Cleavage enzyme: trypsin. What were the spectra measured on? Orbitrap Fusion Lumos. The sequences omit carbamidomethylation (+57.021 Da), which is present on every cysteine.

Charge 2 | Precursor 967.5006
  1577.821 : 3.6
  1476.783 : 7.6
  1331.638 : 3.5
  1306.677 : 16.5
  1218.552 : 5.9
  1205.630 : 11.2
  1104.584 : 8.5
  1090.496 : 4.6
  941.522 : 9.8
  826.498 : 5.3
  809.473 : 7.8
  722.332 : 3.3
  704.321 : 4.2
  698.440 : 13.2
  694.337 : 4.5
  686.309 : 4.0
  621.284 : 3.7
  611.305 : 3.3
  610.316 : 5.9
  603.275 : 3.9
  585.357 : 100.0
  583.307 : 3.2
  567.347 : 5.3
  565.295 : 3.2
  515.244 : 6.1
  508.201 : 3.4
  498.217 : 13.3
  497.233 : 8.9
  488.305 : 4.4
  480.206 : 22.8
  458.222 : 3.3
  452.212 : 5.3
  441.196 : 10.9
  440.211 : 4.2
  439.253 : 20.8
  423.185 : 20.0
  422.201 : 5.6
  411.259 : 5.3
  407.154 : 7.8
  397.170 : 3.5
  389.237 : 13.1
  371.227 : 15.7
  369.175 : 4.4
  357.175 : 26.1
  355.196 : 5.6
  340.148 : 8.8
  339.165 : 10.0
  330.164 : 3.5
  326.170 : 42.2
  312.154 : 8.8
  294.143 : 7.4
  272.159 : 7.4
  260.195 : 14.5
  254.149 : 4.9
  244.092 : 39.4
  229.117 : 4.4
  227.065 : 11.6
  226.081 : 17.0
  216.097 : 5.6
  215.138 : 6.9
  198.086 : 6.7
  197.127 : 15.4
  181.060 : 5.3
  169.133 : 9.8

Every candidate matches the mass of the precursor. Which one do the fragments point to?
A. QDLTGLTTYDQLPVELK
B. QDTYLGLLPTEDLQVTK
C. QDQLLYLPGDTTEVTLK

A (QDLTGLTTYDQLPVELK). Matches among the b and y ions: 16 for A, 3 for B and 2 for C.

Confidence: 99%
Annotation: 169.133 internal PV-28, 197.127 internal PV, 215.138 internal LT, 216.097 a(2), 226.081 b(2)-18, 227.065 b(2)-17, 229.117 internal DL, 244.092 b(2), 254.149 internal LTG-18, 260.195 y(2), 272.159 internal LTG, 312.154 internal DLT-18, 326.170 internal PVE, 330.164 internal DLT, 339.165 b(3)-18, 340.148 b(3)-17, 357.175 b(3), 371.227 y(3)-18, 389.237 y(3), 407.154 internal YDQ, 439.253 internal LPVE, 440.211 b(4)-18, 441.196 b(4)-17, 458.222 b(4), 488.305 y(4), 497.233 b(5)-18, 498.217 b(5)-17, 508.201 internal TYDQ, 515.244 b(5), 567.347 y(5)-18, 585.357 y(5), 610.316 b(6)-18, 611.305 b(6)-17, 698.440 y(6), 809.473 y(7)-17, 826.498 y(7), 941.522 y(8), 1090.496 b(10)-18, 1104.584 y(9), 1205.630 y(10), 1218.552 b(11)-18, 1306.677 y(11), 1331.638 b(12)-18, 1476.783 y(13), 1577.821 y(14)